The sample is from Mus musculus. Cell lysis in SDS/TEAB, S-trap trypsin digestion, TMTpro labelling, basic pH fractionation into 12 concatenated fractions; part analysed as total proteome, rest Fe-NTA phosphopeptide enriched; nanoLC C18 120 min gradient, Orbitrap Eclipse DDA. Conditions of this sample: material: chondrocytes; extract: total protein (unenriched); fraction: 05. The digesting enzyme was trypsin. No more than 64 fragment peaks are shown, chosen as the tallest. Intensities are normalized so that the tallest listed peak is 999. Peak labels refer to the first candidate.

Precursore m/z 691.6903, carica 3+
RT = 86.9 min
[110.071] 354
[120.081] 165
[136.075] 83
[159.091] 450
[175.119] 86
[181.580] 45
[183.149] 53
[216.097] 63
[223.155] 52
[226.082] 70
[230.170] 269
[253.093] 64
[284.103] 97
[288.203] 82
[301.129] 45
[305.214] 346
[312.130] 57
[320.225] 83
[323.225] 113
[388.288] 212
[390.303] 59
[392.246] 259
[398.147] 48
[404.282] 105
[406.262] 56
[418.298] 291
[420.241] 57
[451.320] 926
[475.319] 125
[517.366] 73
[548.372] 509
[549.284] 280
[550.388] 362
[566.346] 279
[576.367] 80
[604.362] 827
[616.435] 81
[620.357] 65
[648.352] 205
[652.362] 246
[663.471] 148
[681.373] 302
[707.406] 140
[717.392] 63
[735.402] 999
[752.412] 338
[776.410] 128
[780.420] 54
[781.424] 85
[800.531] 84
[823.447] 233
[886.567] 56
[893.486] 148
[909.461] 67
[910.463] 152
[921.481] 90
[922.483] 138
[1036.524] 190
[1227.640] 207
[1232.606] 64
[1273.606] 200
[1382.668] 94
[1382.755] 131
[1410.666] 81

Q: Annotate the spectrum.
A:
451.320  y1
566.346  y2
681.373  y3
752.412  y4
823.447  y5
418.298  b1
475.319  b2
604.362  b3
735.402  b4
921.481  b5
717.392  b4-18
1232.606  b8-18
390.303  a1
576.367  a3
707.406  a4
893.486  a5
216.097  internal NT
301.129  internal WN
159.091  imm W
305.214  tag ion

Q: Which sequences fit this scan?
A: (+304.21)-LGEMWNNTAADDK(+304.21) (confidence 99%)
Probable second peptide in the scan: (+304.21)-SPYQEFTDHLVK(+304.21) (3+, m/z 691.38): y2 550.388, b3 652.362, y3 663.471, b4 780.420, y4 800.531, b5 909.461